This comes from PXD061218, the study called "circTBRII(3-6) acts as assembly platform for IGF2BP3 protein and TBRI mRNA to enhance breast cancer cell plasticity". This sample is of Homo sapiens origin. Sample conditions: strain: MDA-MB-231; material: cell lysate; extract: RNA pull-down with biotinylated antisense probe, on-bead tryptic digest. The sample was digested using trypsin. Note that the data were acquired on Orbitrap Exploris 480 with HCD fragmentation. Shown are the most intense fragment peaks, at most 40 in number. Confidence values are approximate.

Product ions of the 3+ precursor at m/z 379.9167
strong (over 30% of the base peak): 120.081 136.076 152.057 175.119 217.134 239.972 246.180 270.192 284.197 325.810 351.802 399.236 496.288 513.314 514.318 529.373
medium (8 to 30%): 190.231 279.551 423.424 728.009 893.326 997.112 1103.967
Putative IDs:
#1 RLEPLGIIVK - 0.99
PTMs: none
Monoisotopic mass: 1136.7281 Da
Share of listed intensity explained: 30%
Bond coverage: 5 of 9
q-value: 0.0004
Protein: Activating signal cointegrator 1 complex subunit 3 (ASCC3, Q8N3C0)
Location: 553-562
Organism: Homo sapiens
Precursor neutral mass: 1136.728 Da
Order taken from the database: R1-L2, G6-I8, V9-K10
Marked peaks:
246.180  y2
529.373  y5
270.192  b2
399.236  b3
496.288  b4
284.197  internal LGI